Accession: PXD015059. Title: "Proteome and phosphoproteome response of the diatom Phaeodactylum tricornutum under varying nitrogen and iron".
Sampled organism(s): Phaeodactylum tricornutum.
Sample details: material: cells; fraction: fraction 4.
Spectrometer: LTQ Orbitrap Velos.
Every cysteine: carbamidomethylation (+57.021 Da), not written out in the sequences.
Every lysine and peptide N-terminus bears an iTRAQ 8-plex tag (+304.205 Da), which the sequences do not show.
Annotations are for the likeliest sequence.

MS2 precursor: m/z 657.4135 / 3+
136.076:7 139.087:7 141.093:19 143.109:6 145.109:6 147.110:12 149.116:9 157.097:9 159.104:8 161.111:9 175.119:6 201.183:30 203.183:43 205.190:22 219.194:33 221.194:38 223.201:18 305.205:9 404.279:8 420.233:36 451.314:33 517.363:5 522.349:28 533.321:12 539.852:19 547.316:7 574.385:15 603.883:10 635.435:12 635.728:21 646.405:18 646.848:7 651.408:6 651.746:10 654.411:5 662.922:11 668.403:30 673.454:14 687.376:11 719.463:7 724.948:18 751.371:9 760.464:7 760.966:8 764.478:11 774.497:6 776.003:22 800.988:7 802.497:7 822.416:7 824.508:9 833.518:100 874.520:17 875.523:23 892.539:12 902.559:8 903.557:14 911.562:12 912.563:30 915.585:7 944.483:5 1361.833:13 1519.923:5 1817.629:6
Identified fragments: b1 420.233 | y1 451.314 | y2 522.349 | b2 533.321 | b4(2+) 539.852 | b5(2+) 603.883 | y3 635.435 | b3 646.405 | precursor-H2O(3+) 651.408 | precursor-NH3(3+) 651.746 | y6-NH3(2+) 654.411 | y6(2+) 662.922 | b6(2+) 668.403 | y7(2+) 719.463 | b7(2+) 724.948 | b8(2+) 760.464 | b8(2+)+i 760.966 | y4 764.478 | y8(2+) 776.003 | y5-H2O 874.520 | y5 892.539 | b8 1519.923
Best match: DILKQELAK (confidence 99%)
Modifications: only the fixed ones
Precursor error: -7.8 ppm
Backbone bonds with an ion: 8 of 8
Observed mass: 1969.219 Da